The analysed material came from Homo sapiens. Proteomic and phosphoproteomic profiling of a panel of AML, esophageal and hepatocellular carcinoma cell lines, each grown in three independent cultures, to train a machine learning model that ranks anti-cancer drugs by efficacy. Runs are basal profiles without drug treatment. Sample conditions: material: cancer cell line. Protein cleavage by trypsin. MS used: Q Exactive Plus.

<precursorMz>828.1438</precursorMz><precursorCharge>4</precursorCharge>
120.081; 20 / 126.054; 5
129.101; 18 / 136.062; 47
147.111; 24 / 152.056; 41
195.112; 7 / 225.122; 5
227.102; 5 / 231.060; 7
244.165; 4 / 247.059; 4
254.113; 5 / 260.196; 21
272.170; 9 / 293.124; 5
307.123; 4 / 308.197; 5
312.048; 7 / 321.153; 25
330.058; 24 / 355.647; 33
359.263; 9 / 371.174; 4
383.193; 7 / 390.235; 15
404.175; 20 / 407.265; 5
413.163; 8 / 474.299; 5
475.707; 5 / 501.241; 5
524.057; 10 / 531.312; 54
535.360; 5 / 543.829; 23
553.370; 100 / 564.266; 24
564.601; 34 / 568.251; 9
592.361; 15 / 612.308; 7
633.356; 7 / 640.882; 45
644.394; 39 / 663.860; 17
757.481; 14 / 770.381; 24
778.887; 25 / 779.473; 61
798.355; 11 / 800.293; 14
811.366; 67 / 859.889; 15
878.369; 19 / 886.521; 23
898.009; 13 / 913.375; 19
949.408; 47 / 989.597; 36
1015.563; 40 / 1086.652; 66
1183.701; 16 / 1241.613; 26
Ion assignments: 147.11 is y1, 260.20 is y2, 359.26 is y3, 553.37 is y5, 390.24 is y7++, 989.60 is y9, 1086.65 is y10, 543.83 is y10++, 1183.70 is y11, 592.36 is y11++, 640.88 is y12++, 878.37 is b8, 949.41 is b9, 129.10 is y1-H2O, 898.01 is y18-H3PO4++, 308.20 is internal-PPL, 371.17 is internal-PLC[Carbamidomethyl], 407.27 is internal-PPVL, 633.36 is internal-PEPPVL
Call: YPLC[Carbamidomethyl]SADAAVSTT[Phospho]PPGS[Phospho]PPPPPPLPEPPVLK (prob. 0.55); alternatively YPLC[Carbamidomethyl]SADAAVS[Phospho]TTPPGS[Phospho]PPPPPPLPEPPVLK (prob. 0.20); alternatively YPLC[Carbamidomethyl]SADAAVST[Phospho]TPPGS[Phospho]PPPPPPLPEPPVLK (prob. 0.10)
The peaks do not settle the modification site.
Observed mass: 3308.546 Da